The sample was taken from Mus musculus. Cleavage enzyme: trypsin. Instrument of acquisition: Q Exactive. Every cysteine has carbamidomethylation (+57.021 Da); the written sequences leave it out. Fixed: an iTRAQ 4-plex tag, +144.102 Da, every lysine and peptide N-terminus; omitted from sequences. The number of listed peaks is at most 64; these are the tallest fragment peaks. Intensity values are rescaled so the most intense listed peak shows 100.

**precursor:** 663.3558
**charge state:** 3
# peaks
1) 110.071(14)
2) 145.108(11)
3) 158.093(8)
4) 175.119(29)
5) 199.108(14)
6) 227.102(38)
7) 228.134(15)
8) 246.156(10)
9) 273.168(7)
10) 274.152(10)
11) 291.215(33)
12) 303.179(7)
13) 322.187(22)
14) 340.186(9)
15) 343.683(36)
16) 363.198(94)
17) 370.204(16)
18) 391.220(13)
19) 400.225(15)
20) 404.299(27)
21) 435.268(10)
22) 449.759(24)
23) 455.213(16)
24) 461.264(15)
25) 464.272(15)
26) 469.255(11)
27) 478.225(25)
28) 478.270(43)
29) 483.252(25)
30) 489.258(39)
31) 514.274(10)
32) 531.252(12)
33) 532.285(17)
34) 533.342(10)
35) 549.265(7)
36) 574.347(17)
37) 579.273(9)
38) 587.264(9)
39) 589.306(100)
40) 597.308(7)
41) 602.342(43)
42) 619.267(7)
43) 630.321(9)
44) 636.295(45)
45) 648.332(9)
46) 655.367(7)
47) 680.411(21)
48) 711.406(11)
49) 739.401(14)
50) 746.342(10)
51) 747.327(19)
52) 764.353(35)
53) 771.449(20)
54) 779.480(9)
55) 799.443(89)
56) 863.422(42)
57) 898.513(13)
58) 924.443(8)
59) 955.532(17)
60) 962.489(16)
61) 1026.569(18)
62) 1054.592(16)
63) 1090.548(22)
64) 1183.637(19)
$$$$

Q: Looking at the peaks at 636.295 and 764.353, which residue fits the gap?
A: Taking the difference yields 128.058, in agreement with glutamine (Q), residue mass 128.059.

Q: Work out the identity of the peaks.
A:
mz,ion
175.119,y1 +R
363.198,y3 +ST
478.225,y4 +N[Deamidated]
579.273,y5 +T
636.295,y6 +G
764.353,y7 +Q
863.422,y8 +V
962.489,y9 +V
1090.548,y11 +GA
273.168,b1 +Q
532.285,b4 +TSA
589.306,b5 +G
799.443,b7 +PL
898.513,b8 +V
955.532,b9 +G
1026.569,b10 +A
158.093,y1-NH3
619.267,y6-NH3
746.342,y7-H2O
747.327,y7-NH3
514.274,b4-H2O
771.449,a7
228.134,VQ internal
145.108,intact tag

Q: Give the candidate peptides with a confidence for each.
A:
1. QTSAGPLVGAVVQGTN[Deamidated]STR | 99%

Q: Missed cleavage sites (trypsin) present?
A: Missed sites: 0.

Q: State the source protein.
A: Glycerol kinase 2 (Gk2, Q9WU65), residues 6 to 24.